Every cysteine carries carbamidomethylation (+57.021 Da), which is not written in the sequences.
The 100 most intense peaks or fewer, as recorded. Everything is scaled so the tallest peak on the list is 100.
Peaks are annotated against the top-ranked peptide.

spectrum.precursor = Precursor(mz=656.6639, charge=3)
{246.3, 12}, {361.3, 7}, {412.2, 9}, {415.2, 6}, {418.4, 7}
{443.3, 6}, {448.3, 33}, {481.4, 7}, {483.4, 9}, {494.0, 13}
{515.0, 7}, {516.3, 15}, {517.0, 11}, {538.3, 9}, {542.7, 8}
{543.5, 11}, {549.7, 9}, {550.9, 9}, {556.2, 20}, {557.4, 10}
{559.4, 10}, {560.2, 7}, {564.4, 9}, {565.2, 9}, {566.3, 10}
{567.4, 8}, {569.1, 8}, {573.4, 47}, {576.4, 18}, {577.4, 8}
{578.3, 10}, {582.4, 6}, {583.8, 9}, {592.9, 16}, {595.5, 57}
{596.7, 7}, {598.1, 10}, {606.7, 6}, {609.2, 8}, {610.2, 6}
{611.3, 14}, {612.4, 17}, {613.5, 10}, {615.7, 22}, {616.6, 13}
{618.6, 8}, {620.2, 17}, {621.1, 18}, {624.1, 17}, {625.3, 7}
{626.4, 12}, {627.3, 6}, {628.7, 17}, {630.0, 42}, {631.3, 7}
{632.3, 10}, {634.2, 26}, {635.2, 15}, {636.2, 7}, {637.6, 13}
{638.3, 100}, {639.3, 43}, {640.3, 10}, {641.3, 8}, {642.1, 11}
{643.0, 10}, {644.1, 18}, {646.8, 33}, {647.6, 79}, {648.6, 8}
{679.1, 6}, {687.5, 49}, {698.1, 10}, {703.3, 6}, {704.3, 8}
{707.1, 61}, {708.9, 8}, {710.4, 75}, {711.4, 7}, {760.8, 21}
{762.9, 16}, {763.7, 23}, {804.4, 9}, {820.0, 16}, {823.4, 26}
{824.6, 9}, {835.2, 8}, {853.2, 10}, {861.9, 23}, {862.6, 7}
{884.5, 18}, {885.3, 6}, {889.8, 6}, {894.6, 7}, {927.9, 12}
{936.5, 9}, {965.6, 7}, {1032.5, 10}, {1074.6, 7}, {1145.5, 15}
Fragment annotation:
710.4 → y6
707.1 → y13 2+
595.5 → y5
687.5 → b13 2+
573.4 → b11 2+
630.0 → b12 2+
448.3 → y4
823.4 → y7
861.9 → b16 2+
763.7 → y14 2+
556.2 → b5
884.5 → y16 2+
820.0 → y15 2+
1145.5 → b11
927.9 → y17 2+
246.3 → y2
578.3 → y5-NH3
557.4 → b5 isotope
483.4 → y9 2+
804.4 → b15 2+
824.6 → y7 isotope
1074.6 → b10
361.3 → y3
596.7 → y5 isotope
965.6 → y9
894.6 → y8
711.4 → y6 isotope
443.3 → b4
Match: ISELLGM[Oxidation]DKAALDFSDAR
Match confidence: firm
Could also be: nothing close
Mods: oxidation on M7
Elemental formula: C84H138N22O30S
Share of listed intensity explained: 39%
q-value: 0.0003
Protein: Ryanodine receptor 2 (Ryr2, E9Q401)
Location: 4665-4682
Residues whose order the peaks leave open: G6-K9, A17-R18

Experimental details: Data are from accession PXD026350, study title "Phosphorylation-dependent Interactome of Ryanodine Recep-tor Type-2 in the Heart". The sample under study is from Mus musculus. The protease used was trypsin. Which instrument and fragmentation? LTQ Orbitrap Discovery and CID. Fragment tolerance: 0.5 m/z.